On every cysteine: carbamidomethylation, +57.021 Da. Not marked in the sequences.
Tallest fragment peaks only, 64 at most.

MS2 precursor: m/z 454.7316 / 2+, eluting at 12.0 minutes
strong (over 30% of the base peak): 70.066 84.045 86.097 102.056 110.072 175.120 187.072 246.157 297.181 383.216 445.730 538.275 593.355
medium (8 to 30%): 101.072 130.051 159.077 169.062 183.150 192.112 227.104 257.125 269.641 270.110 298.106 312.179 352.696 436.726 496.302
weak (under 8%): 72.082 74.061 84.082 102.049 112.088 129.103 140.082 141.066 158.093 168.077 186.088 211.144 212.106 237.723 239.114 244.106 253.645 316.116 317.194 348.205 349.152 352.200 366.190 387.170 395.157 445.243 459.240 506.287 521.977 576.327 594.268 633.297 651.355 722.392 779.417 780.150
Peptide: EGEPIHAR (99%)
PTMs: none
Monoisotopic mass: 907.4512 Da
Precursor mass error: -2.8 ppm
Bonds covered: 7 of 7
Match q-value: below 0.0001
Protein: Uncharacterized protein (FUG_LOCUS323951, A0A2H3G3C3)
Position in protein: 183-190
Organism: Gibberella zeae
Matched peaks: y5 (593.355), y3 (383.216), y5^2 (297.181), a1 (102.056), imm(H) (110.072), imm(L/I) (86.097), imm(P) (70.066), y1 (175.120), precursor-H2O^2 (445.730), y2 (246.157), b2 (187.072), imm(E-H2O) (84.045), b2-H2O (169.062), internal-PI-CO (183.150), y4 (496.302), y6-H2O^2 (352.696), internal-EP (227.104), a2 (159.077), b3-H2O (298.106), b4-H2O (395.157), y3-NH3 (366.190), internal-PI (211.144), y7 (779.417), y5-NH3 (576.327), b3 (316.116), y6 (722.392), imm(R-NH3) (112.088), y1-NH3 (158.093), internal-PIH (348.205)

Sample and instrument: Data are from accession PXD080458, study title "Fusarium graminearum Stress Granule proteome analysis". Source species: Fusarium graminearum. Sample details: extract: stress granule-enriched fraction. The digesting enzyme was trypsin. Instrument for these spectra: Q Exactive.